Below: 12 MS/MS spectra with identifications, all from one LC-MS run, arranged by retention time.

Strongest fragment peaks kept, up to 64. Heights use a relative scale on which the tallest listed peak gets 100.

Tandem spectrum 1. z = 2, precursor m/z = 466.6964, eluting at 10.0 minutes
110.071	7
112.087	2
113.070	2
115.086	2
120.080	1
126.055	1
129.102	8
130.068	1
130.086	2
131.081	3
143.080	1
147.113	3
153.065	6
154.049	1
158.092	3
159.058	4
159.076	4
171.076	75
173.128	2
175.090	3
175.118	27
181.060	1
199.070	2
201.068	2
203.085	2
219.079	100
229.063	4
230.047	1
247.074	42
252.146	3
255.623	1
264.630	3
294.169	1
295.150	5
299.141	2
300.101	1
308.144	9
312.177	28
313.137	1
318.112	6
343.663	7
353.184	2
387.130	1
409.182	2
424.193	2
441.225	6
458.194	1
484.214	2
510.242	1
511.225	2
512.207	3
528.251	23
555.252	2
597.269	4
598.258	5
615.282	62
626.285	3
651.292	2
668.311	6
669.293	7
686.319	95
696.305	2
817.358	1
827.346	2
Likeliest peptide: DMASSEHR
Estimated confidence: confident
Other contenders: none
PTMs: none | Precursor mass error: -3.8 ppm | Bonds covered: 6 of 7
Fragment matches:
y1: 175.118
y2: 312.177
y4: 528.251
y4²⁺: 264.630
y5: 615.282
y5²⁺: 308.144
y6: 686.319
y6²⁺: 343.663
y7: 817.358
y7²⁺: 409.182
b2: 247.074
b3: 318.112
y1-NH3: 158.092
y2-H2O: 294.169
y2-NH3: 295.150
y3-NH3: 424.193
y4-H2O: 510.242
y4-NH3: 511.225
y4-H2O²⁺: 255.623
y5-H2O: 597.269
y5-NH3: 598.258
y5-H2O²⁺: 299.141
y6-H2O: 668.311
y6-NH3: 669.293
b2-H2O: 229.063
b3-H2O: 300.101
b4-H2O: 387.130
a2: 219.079
internal AS-CO: 131.081
internal AS: 159.076
internal MA-CO: 175.090
internal MA: 203.085
imm. H: 110.071
imm. R-NH3: 112.087

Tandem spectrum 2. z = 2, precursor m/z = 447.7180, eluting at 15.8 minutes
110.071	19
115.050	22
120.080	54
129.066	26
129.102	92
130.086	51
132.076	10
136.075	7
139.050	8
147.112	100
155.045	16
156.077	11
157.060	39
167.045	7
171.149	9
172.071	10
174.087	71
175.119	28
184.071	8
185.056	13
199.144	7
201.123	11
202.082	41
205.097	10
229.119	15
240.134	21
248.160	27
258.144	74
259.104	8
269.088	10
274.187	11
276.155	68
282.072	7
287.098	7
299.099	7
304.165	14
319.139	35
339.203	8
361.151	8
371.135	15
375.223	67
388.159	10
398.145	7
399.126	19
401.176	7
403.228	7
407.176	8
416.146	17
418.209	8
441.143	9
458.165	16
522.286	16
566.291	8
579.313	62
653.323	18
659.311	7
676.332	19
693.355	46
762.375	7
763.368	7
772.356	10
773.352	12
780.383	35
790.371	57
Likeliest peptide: NSNGFVEK
Estimated confidence: confident
Other contenders: none
PTMs: none | Precursor mass error: -3.2 ppm | Bonds covered: 7 of 7
Fragment matches:
y1: 147.112
y2: 276.155
y3: 375.223
y4: 522.286
y5: 579.313
y6: 693.355
y7: 780.383
b2: 202.082
y1-H2O: 129.102
y1-NH3: 130.086
y2-H2O: 258.144
y6-NH3: 676.332
y7-H2O: 762.375
b2-H2O: 184.071
b2-NH3: 185.056
b3-NH3: 299.099
a2: 174.087
internal NG: 172.071
internal VE-CO: 201.123
internal GF: 205.097
internal VE: 229.119
internal SNG: 259.104
internal GFV: 304.165
internal NGF: 319.139
internal NGFV: 418.209
imm. F: 120.080

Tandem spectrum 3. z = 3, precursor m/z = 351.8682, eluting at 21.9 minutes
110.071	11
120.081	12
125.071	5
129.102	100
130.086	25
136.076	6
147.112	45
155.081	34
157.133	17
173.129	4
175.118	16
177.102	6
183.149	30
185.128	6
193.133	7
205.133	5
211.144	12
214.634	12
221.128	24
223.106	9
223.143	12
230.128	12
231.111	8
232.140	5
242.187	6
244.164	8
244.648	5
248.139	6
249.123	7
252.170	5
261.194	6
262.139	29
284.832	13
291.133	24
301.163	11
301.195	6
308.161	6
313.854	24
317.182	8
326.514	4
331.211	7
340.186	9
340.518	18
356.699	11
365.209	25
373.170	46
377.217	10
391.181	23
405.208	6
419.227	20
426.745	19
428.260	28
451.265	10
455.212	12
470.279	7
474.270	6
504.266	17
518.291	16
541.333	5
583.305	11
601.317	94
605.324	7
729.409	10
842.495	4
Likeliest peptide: NPLKPLEDK
Estimated confidence: confident
Other contenders: none
PTMs: none | Precursor mass error: -3.6 ppm | Bonds covered: 8 of 8
Fragment matches:
y1: 147.112
y2: 262.139
y3: 391.181
y4: 504.266
y5: 601.317
y5²⁺: 301.163
y6: 729.409
y6²⁺: 365.209
y7: 842.495
y8²⁺: 470.279
y8³⁺: 313.854
y1-H2O: 129.102
y1-NH3: 130.086
y3-H2O: 373.170
y5-H2O: 583.305
y6-NH3²⁺: 356.699
b3-NH3: 308.161
internal PLE: 340.186
internal PLED: 455.212

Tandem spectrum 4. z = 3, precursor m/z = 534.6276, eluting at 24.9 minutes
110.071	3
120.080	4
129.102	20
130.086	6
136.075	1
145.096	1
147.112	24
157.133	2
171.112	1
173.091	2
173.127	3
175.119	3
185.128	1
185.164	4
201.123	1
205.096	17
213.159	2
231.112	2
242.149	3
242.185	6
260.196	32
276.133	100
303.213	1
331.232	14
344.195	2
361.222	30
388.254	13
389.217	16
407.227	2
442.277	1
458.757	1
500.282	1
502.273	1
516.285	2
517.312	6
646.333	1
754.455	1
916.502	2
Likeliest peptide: VLVATDSPELQKSSK
Estimated confidence: probable
Other contenders: none
PTMs: none | Precursor mass error: -3.9 ppm | Bonds covered: 4 of 14
Fragment matches:
y1: 147.112
y8: 916.502
y8²⁺: 458.757
y9²⁺: 502.273
b2: 213.159
y1-H2O: 129.102
y1-NH3: 130.086
a2: 185.164

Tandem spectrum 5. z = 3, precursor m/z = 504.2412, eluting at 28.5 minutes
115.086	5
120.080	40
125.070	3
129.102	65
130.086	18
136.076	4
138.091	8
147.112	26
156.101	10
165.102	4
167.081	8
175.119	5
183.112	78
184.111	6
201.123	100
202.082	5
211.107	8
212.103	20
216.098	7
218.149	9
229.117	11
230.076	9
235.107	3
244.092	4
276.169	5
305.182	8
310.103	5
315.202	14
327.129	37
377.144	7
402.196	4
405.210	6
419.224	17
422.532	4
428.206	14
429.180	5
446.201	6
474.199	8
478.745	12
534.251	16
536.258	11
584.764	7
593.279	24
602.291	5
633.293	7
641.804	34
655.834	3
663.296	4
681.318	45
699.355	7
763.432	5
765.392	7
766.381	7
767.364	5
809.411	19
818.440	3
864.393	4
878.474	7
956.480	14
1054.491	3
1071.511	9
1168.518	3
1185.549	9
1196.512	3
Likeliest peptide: EVPNDFKFDNSAK
Estimated confidence: confident
Other contenders: none
PTMs: none | Precursor mass error: -5.4 ppm | Bonds covered: 11 of 12
Fragment matches:
y1: 147.112
y2: 218.149
y3: 305.182
y4: 419.224
y5: 534.251
y6: 681.318
y7: 809.411
y7²⁺: 405.210
y8: 956.480
y8²⁺: 478.745
y9: 1071.511
y9²⁺: 536.258
y10: 1185.549
y10²⁺: 593.279
y11²⁺: 641.804
y11³⁺: 428.206
b2: 229.117
y1-H2O: 129.102
y1-NH3: 130.086
y4-NH3: 402.196
y10-NH3: 1168.518
y10-NH3²⁺: 584.764
y11-NH3²⁺: 633.293
b2-H2O: 211.107
a2: 201.123
internal NS: 202.082
internal PN: 212.103
internal ND: 230.076
internal FK: 276.169
internal PND: 327.129
internal NDF: 377.144
internal PNDF: 474.199
internal PNDFK: 602.291
imm. F: 120.080

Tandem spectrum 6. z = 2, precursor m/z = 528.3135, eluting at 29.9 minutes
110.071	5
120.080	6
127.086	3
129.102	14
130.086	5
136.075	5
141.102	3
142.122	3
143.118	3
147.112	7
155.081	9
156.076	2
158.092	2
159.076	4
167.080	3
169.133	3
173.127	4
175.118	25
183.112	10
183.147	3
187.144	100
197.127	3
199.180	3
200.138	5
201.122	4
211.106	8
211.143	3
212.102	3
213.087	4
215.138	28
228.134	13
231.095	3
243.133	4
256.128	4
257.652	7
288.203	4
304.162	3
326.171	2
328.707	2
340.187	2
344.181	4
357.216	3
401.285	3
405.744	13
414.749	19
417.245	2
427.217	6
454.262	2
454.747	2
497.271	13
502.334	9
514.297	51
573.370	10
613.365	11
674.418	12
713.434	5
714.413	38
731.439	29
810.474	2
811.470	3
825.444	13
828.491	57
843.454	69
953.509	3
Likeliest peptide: INPGTATLIR
Estimated confidence: confident
Other contenders: none
PTMs: none | Precursor mass error: -1.0 ppm | Bonds covered: 8 of 9
Fragment matches:
y1: 175.118
y2: 288.203
y3: 401.285
y4: 502.334
y5: 573.370
y6: 674.418
y7: 731.439
y8: 828.491
y8²⁺: 414.749
b2: 228.134
y1-NH3: 158.092
y6-H2O²⁺: 328.707
y7-H2O: 713.434
y7-NH3: 714.413
y7-H2O²⁺: 357.216
y8-H2O: 810.474
y8-NH3: 811.470
y8-H2O²⁺: 405.744
b2-NH3: 211.106
a2: 200.138
internal PGT: 256.128

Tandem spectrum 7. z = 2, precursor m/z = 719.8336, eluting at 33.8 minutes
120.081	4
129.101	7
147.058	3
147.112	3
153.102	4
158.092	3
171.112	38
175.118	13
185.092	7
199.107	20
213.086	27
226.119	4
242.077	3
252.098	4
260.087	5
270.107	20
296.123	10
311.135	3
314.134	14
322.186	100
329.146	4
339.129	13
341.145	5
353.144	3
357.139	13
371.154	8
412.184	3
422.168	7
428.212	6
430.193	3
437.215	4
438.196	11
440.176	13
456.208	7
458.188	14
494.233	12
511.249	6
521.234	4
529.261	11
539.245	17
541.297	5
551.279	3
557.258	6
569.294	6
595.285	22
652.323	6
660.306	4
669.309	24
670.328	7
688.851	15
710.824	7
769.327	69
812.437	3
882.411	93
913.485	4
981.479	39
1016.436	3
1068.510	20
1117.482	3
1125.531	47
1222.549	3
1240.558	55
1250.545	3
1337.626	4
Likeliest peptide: TPDGSVLC[+71.0371]TGDFR
Estimated confidence: probable
Other contenders: none
Fragment matches:
y1: 175.118
y2: 322.186
y3: 437.215
y4: 494.233
y5: 595.285
y6: 769.327
y7: 882.411
y8: 981.479
y9: 1068.510
y10: 1125.531
y11: 1240.558
y12²⁺: 669.309
b2: 199.107
b3: 314.134
b4: 371.154
b5: 458.188
b6: 557.258
b11: 1117.482
y1-NH3: 158.092
y11-H2O: 1222.549
y12-H2O²⁺: 660.306
b3-H2O: 296.123
b4-H2O: 353.144
b5-H2O: 440.176
b6-H2O: 539.245
b7-H2O: 652.323
a2: 171.112
a5: 430.193
a6: 529.261
prec-H2O²⁺: 710.824
internal PD-CO: 185.092
internal PD: 213.086
internal DGS-H2O: 242.077
internal DGS: 260.087
internal PDG: 270.107
internal PDGS: 357.139
internal PDGSV: 456.208
internal PDGSVL: 569.294
imm. F: 120.081

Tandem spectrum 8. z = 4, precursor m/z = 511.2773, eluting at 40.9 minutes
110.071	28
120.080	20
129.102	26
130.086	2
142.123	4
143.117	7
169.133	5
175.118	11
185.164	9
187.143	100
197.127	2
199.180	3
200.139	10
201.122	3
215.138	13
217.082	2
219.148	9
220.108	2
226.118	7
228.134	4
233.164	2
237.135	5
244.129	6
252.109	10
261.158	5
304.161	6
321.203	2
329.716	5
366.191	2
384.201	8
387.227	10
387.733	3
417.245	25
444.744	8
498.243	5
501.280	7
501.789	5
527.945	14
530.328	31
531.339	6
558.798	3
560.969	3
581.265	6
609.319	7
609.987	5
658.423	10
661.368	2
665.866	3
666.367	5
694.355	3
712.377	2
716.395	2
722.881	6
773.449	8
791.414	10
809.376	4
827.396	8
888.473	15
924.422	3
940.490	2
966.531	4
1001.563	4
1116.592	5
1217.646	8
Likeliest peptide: TLFVHNITDIDDKIIER
Estimated confidence: confident
Other contenders: none
PTMs: none | Precursor mass error: -2.1 ppm | Bonds covered: 15 of 16
Fragment matches:
y1: 175.118
y2: 304.161
y3: 417.245
y4: 530.328
y5: 658.423
y5²⁺: 329.716
y6: 773.449
y6²⁺: 387.227
y7: 888.473
y7²⁺: 444.744
y8: 1001.563
y8²⁺: 501.280
y9: 1116.592
y9²⁺: 558.798
y10: 1217.646
y10²⁺: 609.319
y11²⁺: 665.866
y12²⁺: 722.881
y13²⁺: 791.414
y13³⁺: 527.945
y14³⁺: 560.969
y15³⁺: 609.987
b2: 215.138
b6: 712.377
y5-NH3²⁺: 321.203
b2-H2O: 197.127
a2: 187.143
internal NI-CO: 200.139
internal TD: 217.082
internal NI: 228.134
internal LF-CO: 233.164
internal VH: 237.135
internal DK: 244.129
internal HN: 252.109
internal LF: 261.158
internal FVH: 384.201
internal FVHN: 498.243
imm. H: 110.071
imm. F: 120.080

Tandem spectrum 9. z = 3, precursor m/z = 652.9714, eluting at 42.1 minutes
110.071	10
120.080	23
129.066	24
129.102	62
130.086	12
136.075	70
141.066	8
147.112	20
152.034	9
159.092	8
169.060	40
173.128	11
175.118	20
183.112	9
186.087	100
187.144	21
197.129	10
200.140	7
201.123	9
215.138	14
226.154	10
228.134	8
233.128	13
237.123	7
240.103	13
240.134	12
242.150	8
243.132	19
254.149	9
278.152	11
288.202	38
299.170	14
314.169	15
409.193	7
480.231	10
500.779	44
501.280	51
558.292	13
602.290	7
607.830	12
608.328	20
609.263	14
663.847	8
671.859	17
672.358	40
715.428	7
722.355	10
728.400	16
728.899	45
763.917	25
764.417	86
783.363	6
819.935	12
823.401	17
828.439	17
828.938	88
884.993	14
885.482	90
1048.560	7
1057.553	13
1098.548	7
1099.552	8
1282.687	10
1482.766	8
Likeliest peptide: EKFSGAYSTYTLEAMMK
Estimated confidence: confident
Other contenders: none
PTMs: none | Precursor mass error: -4.3 ppm | Bonds covered: 7 of 16
Fragment matches:
y1: 147.112
y2: 278.152
y3: 409.193
y4: 480.231
y6: 722.355
y7: 823.401
b7: 783.363
y1-H2O: 129.102
y1-NH3: 130.086
b2-H2O: 240.134
b6-H2O: 602.290
imm. F: 120.080
imm. Y: 136.075

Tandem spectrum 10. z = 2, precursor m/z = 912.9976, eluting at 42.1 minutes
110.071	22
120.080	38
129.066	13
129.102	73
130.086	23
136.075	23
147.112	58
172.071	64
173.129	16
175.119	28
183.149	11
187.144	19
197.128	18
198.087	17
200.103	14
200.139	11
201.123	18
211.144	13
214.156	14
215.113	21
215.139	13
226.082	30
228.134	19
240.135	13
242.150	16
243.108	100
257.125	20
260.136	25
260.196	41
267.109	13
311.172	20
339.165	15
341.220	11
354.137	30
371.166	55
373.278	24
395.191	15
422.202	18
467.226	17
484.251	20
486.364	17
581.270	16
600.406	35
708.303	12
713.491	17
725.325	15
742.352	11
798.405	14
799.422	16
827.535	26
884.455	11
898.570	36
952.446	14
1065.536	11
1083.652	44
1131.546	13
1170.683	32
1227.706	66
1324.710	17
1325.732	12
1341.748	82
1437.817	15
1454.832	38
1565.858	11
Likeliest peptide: NGAQLNGSGQANLNLLLK
Estimated confidence: confident
Other contenders: none
PTMs: none | Precursor mass error: -2.6 ppm | Bonds covered: 15 of 17
Fragment matches:
y1: 147.112
y2: 260.196
y3: 373.278
y4: 486.364
y5: 600.406
y6: 713.491
y7: 827.535
y8: 898.570
y10: 1083.652
y11: 1170.683
y12: 1227.706
y13: 1341.748
y14: 1454.832
b2: 172.071
b3: 243.108
b4: 371.166
b5: 484.251
b8: 742.352
y1-H2O: 129.102
y1-NH3: 130.086
y13-NH3: 1324.710
y15-NH3: 1565.858
b3-NH3: 226.082
b4-NH3: 354.137
b5-NH3: 467.226
b6-NH3: 581.270
b8-NH3: 725.325
a3: 215.113
internal GA: 129.066
internal AQ: 200.103
internal LN-CO: 200.139
internal QL-CO: 214.156
internal LN: 228.134
internal QL: 242.150
internal GAQ: 257.125
internal LNL: 341.220

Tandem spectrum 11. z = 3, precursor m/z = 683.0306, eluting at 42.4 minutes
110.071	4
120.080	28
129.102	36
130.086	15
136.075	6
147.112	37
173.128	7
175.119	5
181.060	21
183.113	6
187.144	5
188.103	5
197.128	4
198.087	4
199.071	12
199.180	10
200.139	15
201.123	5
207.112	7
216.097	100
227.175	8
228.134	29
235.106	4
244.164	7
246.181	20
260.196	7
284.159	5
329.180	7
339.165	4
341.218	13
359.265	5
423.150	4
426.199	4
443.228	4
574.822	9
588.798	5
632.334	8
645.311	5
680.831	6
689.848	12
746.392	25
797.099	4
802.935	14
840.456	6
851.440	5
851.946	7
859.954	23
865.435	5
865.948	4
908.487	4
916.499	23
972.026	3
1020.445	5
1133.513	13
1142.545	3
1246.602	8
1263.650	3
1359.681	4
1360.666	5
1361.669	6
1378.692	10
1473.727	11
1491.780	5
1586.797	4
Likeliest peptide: SQINLIDDEARSQFALVK
Estimated confidence: confident
Other contenders: none
PTMs: none | Precursor mass error: -2.2 ppm | Bonds covered: 10 of 17
Fragment matches:
y1: 147.112
y2: 246.181
y3: 359.265
y10²⁺: 574.822
y11: 1263.650
y11²⁺: 632.334
y12: 1378.692
y12²⁺: 689.848
y13: 1491.780
y13²⁺: 746.392
y14²⁺: 802.935
y15²⁺: 859.954
y16²⁺: 916.499
b2: 216.097
b3: 329.180
b4: 443.228
y1-H2O: 129.102
y1-NH3: 130.086
y12-H2O: 1360.666
y12-NH3: 1361.669
y15-NH3²⁺: 851.440
b2-H2O: 198.087
b2-NH3: 199.071
b4-NH3: 426.199
a2: 188.103
internal LI-CO: 199.180
internal IN-CO: 200.139
internal LI: 227.175
internal IN: 228.134
internal INL: 341.218
imm. F: 120.080
y15-NH3²⁺ M+1: 851.946

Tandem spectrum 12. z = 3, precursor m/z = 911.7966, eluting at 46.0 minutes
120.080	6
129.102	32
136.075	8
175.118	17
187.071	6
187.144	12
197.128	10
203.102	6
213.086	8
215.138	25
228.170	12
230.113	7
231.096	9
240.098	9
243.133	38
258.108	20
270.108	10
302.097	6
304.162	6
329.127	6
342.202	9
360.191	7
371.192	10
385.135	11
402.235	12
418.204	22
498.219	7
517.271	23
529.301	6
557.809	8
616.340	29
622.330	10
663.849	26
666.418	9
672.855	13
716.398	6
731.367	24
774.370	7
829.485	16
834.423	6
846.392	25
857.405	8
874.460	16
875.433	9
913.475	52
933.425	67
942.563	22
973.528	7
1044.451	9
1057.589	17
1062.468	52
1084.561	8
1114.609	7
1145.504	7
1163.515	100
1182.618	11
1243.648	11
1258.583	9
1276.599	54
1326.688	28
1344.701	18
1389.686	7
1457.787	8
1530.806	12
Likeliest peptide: IEVKPVYIDGETILTESDDVVNER
Estimated confidence: confident
Other contenders: none
PTMs: none | Precursor mass error: -2.8 ppm | Bonds covered: 20 of 23
Fragment matches:
y1: 175.118
y2: 304.162
y3: 418.204
y4: 517.271
y5: 616.340
y6: 731.367
y7: 846.392
y8: 933.425
y9: 1062.468
y10: 1163.515
y11: 1276.599
y12: 1389.686
b2: 243.133
b3: 342.202
b6: 666.418
b7: 829.485
b8: 942.563
b9: 1057.589
b9²⁺: 529.301
b10: 1114.609
b10²⁺: 557.809
b11: 1243.648
b11²⁺: 622.330
b12: 1344.701
b12²⁺: 672.855
b13: 1457.787
y9-H2O: 1044.451
y10-H2O: 1145.504
y11-H2O: 1258.583
b12-H2O: 1326.688
b12-H2O²⁺: 663.849
a2: 215.138
internal GE: 187.071
internal PV: 197.128
internal ET-CO: 203.102
internal ET-H2O: 213.086
internal VK: 228.170
internal ET: 231.096
internal DGE: 302.097
internal PVY: 360.191
imm. Y: 136.075

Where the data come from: Digestion enzyme: trypsin. Instrument: Orbitrap Exploris 480, HCD.